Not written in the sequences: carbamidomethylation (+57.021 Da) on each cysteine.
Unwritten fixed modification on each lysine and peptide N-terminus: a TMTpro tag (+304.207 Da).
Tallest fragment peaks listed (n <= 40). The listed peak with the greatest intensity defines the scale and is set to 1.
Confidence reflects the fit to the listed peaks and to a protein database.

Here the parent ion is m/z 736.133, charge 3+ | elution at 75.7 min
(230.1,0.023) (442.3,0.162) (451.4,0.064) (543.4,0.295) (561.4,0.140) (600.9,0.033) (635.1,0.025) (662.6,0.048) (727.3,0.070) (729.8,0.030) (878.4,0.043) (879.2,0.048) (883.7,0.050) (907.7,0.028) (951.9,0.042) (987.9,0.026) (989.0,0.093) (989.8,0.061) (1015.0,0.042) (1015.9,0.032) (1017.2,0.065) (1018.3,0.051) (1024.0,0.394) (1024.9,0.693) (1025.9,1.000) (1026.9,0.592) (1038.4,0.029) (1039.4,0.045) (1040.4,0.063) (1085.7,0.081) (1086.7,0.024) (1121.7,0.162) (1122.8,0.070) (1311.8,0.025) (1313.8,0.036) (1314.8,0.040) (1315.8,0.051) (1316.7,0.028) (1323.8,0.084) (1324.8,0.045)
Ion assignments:
451.4 → y1 +K
883.7 → y2 +K
442.3 → y2²⁺
1085.7 → y4 +SD
543.4 → y4²⁺
600.9 → y5²⁺ +D
907.7 → b3 +KAV
1121.7 → b5 +VD
561.4 → b5²⁺
1323.8 → b7 +SD
662.6 → b7²⁺
1086.7 → y4 M+1
1122.8 → b5 M+1
1324.8 → b7 M+1
Likeliest peptide: KAVVDSDKK (firm)
Mods: only the fixed ones
Bond coverage: 5 of 8
Source protein: Probable ATP-dependent RNA helicase DDX46 (DDX46, Q7L014)
Order not fixed by the main ion series: K1-V3, S6-D7

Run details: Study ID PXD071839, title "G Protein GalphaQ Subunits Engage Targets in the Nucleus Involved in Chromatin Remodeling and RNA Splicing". organism=Homo sapiens. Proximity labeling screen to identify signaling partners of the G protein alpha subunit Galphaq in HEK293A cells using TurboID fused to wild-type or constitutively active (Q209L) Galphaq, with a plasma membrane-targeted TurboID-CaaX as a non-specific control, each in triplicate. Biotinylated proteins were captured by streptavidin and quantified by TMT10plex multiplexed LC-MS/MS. Sample details: strain: HEK293A; material: cells; extract: streptavidin pulldown of biotinylated proteins; multiplexed conditions: Galphaq(Q209L)-TurboID, Galphaq(wild type)-TurboID, TurboID-CaaX control. The enzyme used for digestion was trypsin. Spectra were recorded on Orbitrap Fusion using CID fragmentation. MS2 resolution: low (0.5 m/z tolerance).